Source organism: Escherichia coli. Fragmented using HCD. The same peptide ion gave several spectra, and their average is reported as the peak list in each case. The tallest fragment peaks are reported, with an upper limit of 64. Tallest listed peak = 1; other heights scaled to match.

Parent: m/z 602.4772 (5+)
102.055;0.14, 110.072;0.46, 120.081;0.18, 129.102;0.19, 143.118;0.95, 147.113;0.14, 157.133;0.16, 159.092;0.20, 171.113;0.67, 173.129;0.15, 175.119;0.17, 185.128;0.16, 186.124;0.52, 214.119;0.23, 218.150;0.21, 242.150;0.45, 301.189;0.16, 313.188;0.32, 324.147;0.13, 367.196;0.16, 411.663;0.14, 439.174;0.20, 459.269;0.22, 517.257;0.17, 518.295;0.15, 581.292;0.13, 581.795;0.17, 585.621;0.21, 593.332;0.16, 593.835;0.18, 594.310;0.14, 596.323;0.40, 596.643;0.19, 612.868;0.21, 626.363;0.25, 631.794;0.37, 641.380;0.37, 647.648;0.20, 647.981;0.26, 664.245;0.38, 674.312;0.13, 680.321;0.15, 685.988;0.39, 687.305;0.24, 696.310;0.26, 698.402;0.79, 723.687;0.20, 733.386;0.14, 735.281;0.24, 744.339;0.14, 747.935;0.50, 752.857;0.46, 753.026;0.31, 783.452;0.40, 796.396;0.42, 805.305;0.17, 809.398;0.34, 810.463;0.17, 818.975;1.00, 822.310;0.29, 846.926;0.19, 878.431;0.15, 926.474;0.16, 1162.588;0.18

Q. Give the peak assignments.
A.
102.055: a1
110.072: imm. H
159.092: imm. W
175.119: y1
367.196: y6++
411.663: b7-H2O++
439.174: internal-DWH
459.269: y4
517.257: y8++
585.621: y15+++
596.323: y5
631.794: y11++
647.648: y16+++
647.981: y16+++ 13C
664.245: b5-H2O
685.988: y17+++
723.687: y18+++
733.386: y6
735.281: b6-H2O
752.857: p++++
822.310: b7-H2O

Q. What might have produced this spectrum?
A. EWNHDASLDWHLLEGGDNWHHGVQR
Match probability: 99%

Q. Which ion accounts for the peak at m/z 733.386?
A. For m/z 733.386, the assignment is y6: the last 6 residues (HHGVQR), charge 1+.